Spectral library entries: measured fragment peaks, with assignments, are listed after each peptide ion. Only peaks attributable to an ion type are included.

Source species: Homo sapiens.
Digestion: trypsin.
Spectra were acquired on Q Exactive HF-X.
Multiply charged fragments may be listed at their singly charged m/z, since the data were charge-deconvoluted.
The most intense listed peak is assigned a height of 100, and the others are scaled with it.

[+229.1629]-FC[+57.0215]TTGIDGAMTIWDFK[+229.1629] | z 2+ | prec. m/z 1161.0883
[
133.043,2 Imm-C(cam)
159.092,3 Imm-W
230.170,84 whole tag
349.243,16 a(1)
376.275,30 y(1)
377.238,29 b(1)
509.274,12 a(2)
523.344,100 y(2)
537.269,22 b(2)
610.323,10 a(3)
638.317,16 b(3)
638.371,21 y(3)
711.371,7 a(4)
721.355,3 b(4)-H2O
739.364,15 b(4)
768.390,2 a(5)
778.375,3 b(5)-H2O
796.386,30 b(5)
824.450,35 y(4)
881.475,10 a(6)
909.470,18 b(6)
937.534,9 y(5)
1006.486,2 b(7)-H2O
1024.496,45 b(7)
1038.581,10 y(6)
1081.518,14 b(8)
1124.564,7 a(9)
1152.556,24 b(9)
1169.623,7 y(7)
1240.659,2 y(8)
1283.596,12 b(10)
1297.679,22 y(9)
1356.650,2 a(11)
1366.633,7 b(11)-H2O
1384.642,13 b(11)
1412.705,8 y(10)
1479.719,5 b(12)-H2O
1497.727,5 b(12)
1582.814,4 y(12)
1798.831,8 b(14)
2321.170,48 p
]
Estimated probability: 0.99

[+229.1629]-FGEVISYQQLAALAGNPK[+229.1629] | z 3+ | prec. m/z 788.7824
[
101.071,16 Imm-Q
120.081,26 Imm-F
136.076,52 Imm-Y
157.133,6 int LA-CO
183.113,4 int IS-H2O
185.129,8 int LA
201.123,4 int IS
212.103,5 int NP
214.155,4 int QL-CO
223.107,8 int SY-CO
230.170,61 whole tag
242.150,7 int QL
251.102,8 int SY
256.166,5 int LAA
257.124,19 int QQ
292.129,14 int YQ
313.186,6 int QLA
376.276,35 y(1)
379.161,9 int SYQ
420.188,6 int YQQ
473.330,100 y(2)
563.303,17 b(3)
587.372,9 y(3)
644.393,49 y(4)
662.371,40 b(4)
715.431,33 y(5)
775.456,55 b(5)
828.515,12 y(6)
844.477,47 b(6)-H2O
862.488,52 b(6)
899.551,8 y(7)
970.589,9 y(8)
997.555,4 a(7)
1007.541,35 b(7)-H2O
1025.552,22 b(7)
1153.609,25 b(8)
1281.667,34 b(9)
1394.751,15 b(10)
]
Estimated probability: 0.99

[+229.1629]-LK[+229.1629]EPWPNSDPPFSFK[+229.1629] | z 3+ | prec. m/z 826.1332
[
120.081,13 Imm-F
195.113,4 int PP
212.103,5 int PN
217.133,5 int PF-CO
230.170,63 whole tag
245.128,3 int PF
315.259,5 a(1)
343.254,8 b(1)
376.275,34 y(1)
414.161,10 int PNSD
523.343,12 y(2)
610.376,20 y(3)
700.511,9 b(2)
754.417,3 b(9)-H2O^2
757.445,12 y(4)
801.560,3 a(3)
829.554,36 b(3)
854.496,39 y(5)
926.606,14 b(4)
951.549,100 y(6)
1084.691,70 a(5)
1112.686,45 b(5)
1323.781,9 b(7)
1364.703,4 y(10)
1508.819,5 b(9)-NH3
1525.840,48 b(9)
]
Estimated probability: 0.99

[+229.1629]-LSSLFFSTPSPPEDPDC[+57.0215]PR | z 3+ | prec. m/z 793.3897
[
120.081,100 Imm-F
133.043,43 Imm-C(cam)
175.119,23 y(1)
230.170,65 whole tag
432.202,26 y(3)
517.319,16 b(3)
630.403,41 b(4)
644.282,63 y(5)
777.472,45 b(5)
924.536,14 b(6)
985.404,33 y(8)
993.561,11 b(7)-H2O
1082.457,51 y(9)
1266.540,12 y(11)
]
Estimated probability: 0.99